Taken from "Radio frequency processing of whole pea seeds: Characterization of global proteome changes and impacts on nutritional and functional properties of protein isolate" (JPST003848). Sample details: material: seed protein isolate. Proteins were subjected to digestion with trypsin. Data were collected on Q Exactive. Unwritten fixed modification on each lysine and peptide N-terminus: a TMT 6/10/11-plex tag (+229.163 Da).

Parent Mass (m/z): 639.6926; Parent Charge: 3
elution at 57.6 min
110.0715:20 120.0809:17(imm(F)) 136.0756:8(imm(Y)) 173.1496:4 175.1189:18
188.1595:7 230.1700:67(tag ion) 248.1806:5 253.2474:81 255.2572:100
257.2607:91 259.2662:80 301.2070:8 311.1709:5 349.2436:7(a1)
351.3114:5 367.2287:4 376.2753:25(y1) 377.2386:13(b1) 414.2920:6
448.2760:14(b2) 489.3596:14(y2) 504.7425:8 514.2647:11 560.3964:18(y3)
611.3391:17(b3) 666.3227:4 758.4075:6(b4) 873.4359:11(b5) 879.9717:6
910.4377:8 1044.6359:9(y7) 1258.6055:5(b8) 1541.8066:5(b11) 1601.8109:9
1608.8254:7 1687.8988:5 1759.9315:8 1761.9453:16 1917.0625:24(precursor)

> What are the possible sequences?
FAYFDRDNVALK (prob. 99%)